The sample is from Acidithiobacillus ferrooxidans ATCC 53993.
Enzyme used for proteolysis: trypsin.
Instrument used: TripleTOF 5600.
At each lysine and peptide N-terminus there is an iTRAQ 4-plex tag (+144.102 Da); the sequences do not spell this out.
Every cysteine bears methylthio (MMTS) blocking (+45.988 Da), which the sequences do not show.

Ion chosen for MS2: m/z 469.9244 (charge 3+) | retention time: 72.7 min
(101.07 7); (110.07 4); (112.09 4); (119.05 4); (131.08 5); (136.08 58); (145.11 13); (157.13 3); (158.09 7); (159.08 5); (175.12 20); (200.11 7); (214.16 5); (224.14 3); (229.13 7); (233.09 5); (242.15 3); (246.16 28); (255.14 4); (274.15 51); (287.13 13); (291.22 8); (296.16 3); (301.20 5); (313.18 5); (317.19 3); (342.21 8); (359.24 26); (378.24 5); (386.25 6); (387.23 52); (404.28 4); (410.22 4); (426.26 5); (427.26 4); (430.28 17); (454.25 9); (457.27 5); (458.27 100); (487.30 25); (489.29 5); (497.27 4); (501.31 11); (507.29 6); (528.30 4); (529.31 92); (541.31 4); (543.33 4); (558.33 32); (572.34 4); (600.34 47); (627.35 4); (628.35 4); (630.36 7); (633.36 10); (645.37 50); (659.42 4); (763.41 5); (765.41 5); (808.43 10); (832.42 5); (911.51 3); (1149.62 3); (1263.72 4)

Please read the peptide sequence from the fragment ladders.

The precursor at m/z 469.9244, charge 3+, has a neutral mass of 1406.751 Da.

y series from the C-terminal end, starting value H2O + H+ (19.018):
y1 175.12: +156.10 = R
y2 246.16: +71.04 = A
y3 359.24: +113.08 = L/I
y4 487.30: +128.06 = Q
y5 558.33: +71.03 = A
y6 645.37: +87.04 = S
y7 808.43: +163.06 = Y
Intact peptide (MH+) less the final y ion: 599.33 = a gap, not read here

b series | from N-terminus | start H+ (1.007):
b1 274.15: +273.14 = E with the terminal +144.10
b2 387.23: +113.08 = L/I
b3 458.27: +71.04 = A
b4 529.31: +71.04 = A
b5 600.34: +71.03 = A
b6 763.41: +163.07 = Y

Peptide: ELAAAYSAQLAR | calculated mass: 1406.764 Da. The mass differences alone cannot distinguish L from I.

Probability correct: 99%
What each peak is: y1 175.12, y2 246.16, y3 359.24, y4 487.30, y5 558.33, y6 645.37, y7 808.43, b1 274.15, b2 387.23, b3 458.27, b4 529.31, b5 600.34, b6 763.41, y1-17 158.09, y2-17 229.13, y3-17 342.21, y5-17 541.31, y6-18 627.35, y6-17 628.35, b7-18 832.42, a3 430.28, a4 501.31, int SAQ 287.13, immonium Y 136.08